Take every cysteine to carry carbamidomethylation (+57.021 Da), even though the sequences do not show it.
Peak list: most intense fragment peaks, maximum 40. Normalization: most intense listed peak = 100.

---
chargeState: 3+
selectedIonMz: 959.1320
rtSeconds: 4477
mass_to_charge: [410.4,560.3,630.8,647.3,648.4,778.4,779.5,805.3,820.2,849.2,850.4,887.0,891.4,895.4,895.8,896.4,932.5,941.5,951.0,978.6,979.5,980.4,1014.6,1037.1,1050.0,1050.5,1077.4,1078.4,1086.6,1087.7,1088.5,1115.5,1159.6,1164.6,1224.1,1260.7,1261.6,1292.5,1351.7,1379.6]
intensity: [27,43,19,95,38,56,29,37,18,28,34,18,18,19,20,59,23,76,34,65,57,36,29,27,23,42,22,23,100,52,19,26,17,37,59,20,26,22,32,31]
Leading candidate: AAGSYNLKPLAPGGQASGASVEAMSEQQR (high)
Modifications: none | Formula: C120H195N37O43S | Precursor error: -6.6 ppm | Intensity explained: 51% | Cleavages seen: 11 of 28
Peak assignments: b(11)+ = 1086.6, y(5)+ = 647.3, y(8)+ = 978.6, y(6)+ = 778.4, b(11)+ isotope = 1087.7, y(4)+ = 560.3, y(5)+ isotope = 648.4, y(10)+ = 1164.6, b(8)+ = 805.3, y(13)+ = 1379.6, y(6)+ isotope = 779.5, y(7)+ = 849.2, b(24)++ = 1115.5, b(23)++ = 1050.0, y(9)+ = 1077.4, y(12)+ = 1292.5, y(18)++ = 895.8, b(20)-NH3++ or b(20)-H2O++ = 891.4

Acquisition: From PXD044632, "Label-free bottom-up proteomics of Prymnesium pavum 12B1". The sample is from Prymnesium parvum. Conditions of this sample: strain: 12B1; material: lyophilized cell pellet; extract: tryptic peptides (urea/SDS lysate). The proteins were cleaved with trypsin. Acquired on Orbitrap Fusion with CID. Fragment tolerance: 0.5 m/z.